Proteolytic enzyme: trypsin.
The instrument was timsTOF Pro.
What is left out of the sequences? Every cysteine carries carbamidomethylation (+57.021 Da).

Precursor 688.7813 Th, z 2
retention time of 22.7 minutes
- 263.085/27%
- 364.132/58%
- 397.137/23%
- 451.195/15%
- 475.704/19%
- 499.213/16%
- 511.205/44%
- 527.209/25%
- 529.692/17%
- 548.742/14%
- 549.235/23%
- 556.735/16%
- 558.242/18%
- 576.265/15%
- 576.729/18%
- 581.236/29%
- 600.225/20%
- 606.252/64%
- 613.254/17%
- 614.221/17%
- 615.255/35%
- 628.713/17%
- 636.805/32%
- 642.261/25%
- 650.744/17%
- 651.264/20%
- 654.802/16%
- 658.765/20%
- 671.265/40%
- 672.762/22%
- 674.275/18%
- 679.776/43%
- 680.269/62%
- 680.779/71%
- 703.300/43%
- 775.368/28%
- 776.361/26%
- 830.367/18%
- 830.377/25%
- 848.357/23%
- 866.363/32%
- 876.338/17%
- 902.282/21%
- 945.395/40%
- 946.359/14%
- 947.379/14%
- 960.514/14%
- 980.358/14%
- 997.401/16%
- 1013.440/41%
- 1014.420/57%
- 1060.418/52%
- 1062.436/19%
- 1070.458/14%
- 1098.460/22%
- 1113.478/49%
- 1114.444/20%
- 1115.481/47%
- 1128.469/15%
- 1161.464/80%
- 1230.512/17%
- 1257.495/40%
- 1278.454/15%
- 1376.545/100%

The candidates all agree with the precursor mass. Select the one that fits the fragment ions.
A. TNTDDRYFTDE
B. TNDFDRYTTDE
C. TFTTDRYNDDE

A.

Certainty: confident
Annotated peaks: 263.085 = y(2) +DE, 364.132 = y(3) +T, 511.205 = y(4) +F, 674.275 = y(5) +Y, 830.367 = y(6) +R, 945.395 = y(7) +D, 1060.418 = y(8) +D, 1161.464 = y(9) +T, 581.236 = y(9)^2+, 703.300 = b(6), 866.363 = b(7) +Y, 1013.440 = b(8) +F, 615.255 = b(10)^2+ +TD, 1257.495 = y(10)-H2O, 848.357 = b(7)-H2O, 548.742 = b(9)-H2O^2+, 549.235 = b(9)-NH3^2+, 606.252 = b(10)-H2O^2+, 679.776 = parent-H2O^2+, 680.269 = parent-NH3^2+